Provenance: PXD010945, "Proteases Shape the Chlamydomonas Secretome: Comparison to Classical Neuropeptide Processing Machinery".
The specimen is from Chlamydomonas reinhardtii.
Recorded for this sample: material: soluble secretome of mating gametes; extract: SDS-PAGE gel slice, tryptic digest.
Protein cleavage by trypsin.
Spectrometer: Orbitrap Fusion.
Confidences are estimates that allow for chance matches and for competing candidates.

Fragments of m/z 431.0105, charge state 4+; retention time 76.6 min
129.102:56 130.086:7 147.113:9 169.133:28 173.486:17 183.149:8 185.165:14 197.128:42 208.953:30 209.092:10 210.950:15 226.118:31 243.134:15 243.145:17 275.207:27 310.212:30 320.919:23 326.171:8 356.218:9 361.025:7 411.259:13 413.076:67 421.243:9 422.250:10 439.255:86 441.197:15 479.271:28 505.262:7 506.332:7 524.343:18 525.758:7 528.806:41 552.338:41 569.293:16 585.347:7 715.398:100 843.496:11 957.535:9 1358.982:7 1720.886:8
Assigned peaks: 129.102 y1-18, 130.086 y1-17, 147.113 y1, 169.133 a2, 197.128 b2, 243.134 int(IE), 243.145 int(NK), 275.207 y2, 310.212 b3, 326.171 int(PLD), 356.218 int(IEI), 411.259 a4, 421.243 b4-18, 422.250 y7^2+, 439.255 b4, 441.197 int(PLDD), 479.271 y8^2+, 505.262 y4, 524.343 a5, 528.806 y9^2+, 552.338 b5, 569.293 int(PLDDK), 585.347 y10^2+, 715.398 y6, 843.496 y7, 957.535 y8
Rank 1: PVIEIIVNKPLDDKK
Confidence: 99%
Other contenders: n/a
Mods: none
Error: -0.3 ppm
Matched intensity: 72%
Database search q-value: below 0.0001
Source protein: Uncharacterized protein (CHLRE_04g221400v5, A8ISV8)
Organism: Chlamydomonas reinhardtii
Order taken from the database: P1-V2, P10-L11